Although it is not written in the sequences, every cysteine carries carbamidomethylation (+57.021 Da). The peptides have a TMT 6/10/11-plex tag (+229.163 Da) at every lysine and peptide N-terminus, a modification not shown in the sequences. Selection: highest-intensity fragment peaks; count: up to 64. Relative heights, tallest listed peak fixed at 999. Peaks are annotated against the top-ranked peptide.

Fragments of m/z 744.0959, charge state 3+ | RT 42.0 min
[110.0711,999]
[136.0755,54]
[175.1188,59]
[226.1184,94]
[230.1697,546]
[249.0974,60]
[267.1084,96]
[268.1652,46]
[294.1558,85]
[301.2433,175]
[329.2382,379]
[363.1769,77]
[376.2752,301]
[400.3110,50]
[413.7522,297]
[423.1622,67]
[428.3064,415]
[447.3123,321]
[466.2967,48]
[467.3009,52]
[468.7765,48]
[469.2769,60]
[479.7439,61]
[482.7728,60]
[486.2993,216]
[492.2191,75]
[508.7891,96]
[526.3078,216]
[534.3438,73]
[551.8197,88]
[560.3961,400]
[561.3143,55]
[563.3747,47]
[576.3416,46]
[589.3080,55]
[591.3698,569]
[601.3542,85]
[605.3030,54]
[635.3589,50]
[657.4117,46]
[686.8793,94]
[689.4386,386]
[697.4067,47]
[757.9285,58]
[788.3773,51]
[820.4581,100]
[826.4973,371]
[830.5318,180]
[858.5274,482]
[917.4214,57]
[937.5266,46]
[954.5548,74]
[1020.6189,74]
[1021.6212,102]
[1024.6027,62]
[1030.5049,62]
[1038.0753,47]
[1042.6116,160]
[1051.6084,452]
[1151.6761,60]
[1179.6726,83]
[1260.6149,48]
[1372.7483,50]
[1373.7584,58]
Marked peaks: 376.2752 (y1 +K) | 447.3123 (y2 +A) | 560.3961 (y3 +L) | 689.4386 (y4 +E) | 826.4973 (y5 +H) | 413.7522 (y5^2) | 954.5548 (y6 +Q) | 1051.6084 (y7 +P) | 526.3078 (y7^2) | 1372.7483 (y10 +PSH) | 686.8793 (y10^2) | 820.4581 (y13^2 +PGL) | 329.2382 (b1 +V) | 428.3064 (b2 +V) | 591.3698 (b3 +Y) | 858.5274 (b6 +PGL) | 1042.6116 (b8 +PS) | 1179.6726 (b9 +H) | 937.5266 (y6-NH3) | 468.7765 (y6-H2O^2) | 1024.6027 (b8-H2O) | 301.2433 (a1) | 400.3110 (a2) | 563.3747 (a3) | 830.5318 (a6) | 1151.6761 (a9) | 226.1184 (internal PQ) | 249.0974 (internal HE-H2O) | 267.1084 (internal HE) | 268.1652 (internal PGL) | 363.1769 (internal HPQ) | 492.2191 (internal PQHE) | 589.3080 (internal PGLPSH) | 605.3030 (internal PQHEL) | 110.0711 (imm(H)) | 136.0755 (imm(Y)) | 230.1697 (intact tag) | 1373.7584 (y10 M+1)
Interpretation: VVYPGLPSHPQHELAK
Probability correct: 99%
Elemental formula: C98[13C]8H166N24[15N]2O26
Calculated mass: 2229.2676 Da
Intensity explained: 82%
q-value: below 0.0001
Protein: Cystathionine gamma-lyase (Cth, Q8VCN5)

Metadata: The biological material was derived from Mus musculus. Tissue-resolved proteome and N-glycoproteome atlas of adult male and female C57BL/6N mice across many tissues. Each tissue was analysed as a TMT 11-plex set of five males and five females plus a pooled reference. Sample details: strain: C57BL/6N; sex: male and female mixed in TMT set. Enzyme used for proteolysis: trypsin. Fragment spectra were generated by HCD and measured on Orbitrap Exploris 240.